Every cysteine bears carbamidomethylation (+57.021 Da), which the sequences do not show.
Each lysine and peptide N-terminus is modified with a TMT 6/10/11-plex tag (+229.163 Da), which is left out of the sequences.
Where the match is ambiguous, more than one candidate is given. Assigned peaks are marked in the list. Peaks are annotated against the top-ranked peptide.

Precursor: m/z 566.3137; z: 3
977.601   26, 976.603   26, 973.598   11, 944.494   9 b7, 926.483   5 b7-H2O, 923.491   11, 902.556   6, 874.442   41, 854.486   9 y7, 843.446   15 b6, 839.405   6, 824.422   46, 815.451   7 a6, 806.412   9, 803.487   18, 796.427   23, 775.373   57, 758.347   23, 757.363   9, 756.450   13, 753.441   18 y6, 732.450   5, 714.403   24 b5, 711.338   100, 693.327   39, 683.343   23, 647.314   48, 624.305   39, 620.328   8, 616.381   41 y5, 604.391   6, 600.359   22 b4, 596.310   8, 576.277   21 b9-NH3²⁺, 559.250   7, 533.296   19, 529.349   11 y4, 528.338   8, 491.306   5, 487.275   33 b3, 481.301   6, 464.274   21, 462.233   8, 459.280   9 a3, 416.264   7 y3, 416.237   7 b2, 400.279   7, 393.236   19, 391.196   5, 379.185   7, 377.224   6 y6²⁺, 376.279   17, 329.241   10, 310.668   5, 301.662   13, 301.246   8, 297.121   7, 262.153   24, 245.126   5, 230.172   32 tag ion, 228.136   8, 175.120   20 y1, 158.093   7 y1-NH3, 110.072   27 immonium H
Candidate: EGALNETHSILQR
Reliability: 99%
PTMs: only the fixed ones
Formula: C69[13C]4H122N21[15N]O24
Error: +5.1 ppm
Intensity explained: 29%
Source protein: Flagellin (Dhaf_4189, B8FTV4)
Protein positions: 77-89
Taxon: Desulfitobacterium hafniense
Cleavage: one end was not made by the enzyme

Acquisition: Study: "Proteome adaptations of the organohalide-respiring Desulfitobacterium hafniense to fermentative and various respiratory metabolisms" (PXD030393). Organism(s): Desulfitobacterium hafniense DCB-2. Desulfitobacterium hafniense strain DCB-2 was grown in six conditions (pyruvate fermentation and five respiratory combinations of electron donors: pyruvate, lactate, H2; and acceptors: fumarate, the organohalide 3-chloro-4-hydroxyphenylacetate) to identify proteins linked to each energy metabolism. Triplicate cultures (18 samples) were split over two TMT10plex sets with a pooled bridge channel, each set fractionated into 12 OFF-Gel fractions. The sample: strain: DCB-2; material: cells; extract: OFF-Gel peptide fraction; fraction: 05. The protease used was trypsin. Instrument used: Orbitrap Fusion Lumos. Fragmentation used: HCD.